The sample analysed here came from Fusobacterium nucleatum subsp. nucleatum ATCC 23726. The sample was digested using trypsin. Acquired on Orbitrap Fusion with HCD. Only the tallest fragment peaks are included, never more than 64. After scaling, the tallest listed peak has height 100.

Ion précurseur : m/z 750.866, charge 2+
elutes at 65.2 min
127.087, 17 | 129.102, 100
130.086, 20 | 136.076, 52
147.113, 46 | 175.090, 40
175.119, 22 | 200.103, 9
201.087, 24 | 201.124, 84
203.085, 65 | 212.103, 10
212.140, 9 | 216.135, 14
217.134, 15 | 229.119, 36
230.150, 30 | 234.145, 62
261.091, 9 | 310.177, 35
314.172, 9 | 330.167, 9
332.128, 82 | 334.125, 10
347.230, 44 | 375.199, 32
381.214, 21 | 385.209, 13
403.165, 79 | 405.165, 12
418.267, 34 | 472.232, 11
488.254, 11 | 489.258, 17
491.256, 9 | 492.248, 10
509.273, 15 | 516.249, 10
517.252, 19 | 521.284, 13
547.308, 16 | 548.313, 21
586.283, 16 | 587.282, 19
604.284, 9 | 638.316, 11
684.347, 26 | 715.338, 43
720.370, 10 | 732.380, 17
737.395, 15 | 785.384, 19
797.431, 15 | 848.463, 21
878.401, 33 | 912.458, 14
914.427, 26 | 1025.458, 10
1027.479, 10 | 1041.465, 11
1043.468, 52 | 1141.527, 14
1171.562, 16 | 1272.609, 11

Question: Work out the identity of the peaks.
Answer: 147.113 y1 +K | 310.177 y2 +Y | 381.214 y3 +A | 509.273 y4 +Q | 638.316 y5 +E | 785.384 y6 +F | 914.427 y7 +E | 1043.468 y8 +E | 1171.562 y9 +K | 586.283 y9 2+ | 1272.609 y10 +T | 229.119 b2 +DL | 330.167 b3 +T | 129.102 y1-H2O | 130.086 y1-NH3 | 492.248 y4-NH3 | 1025.458 y8-H2O | 684.347 y11-H2O 2+ | 201.124 a2 | 136.076 imm Y

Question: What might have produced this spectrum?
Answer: DLTKEEFEQAYK, probability 0.99
Looks chimeric with: GTAQNDDIYFQAR, charge 2, m/z 749.85; its peaks: 175.119 y1 | 521.284 y4 | 797.431 y6 | 912.458 y7 | 1027.479 y8 | 1141.527 y9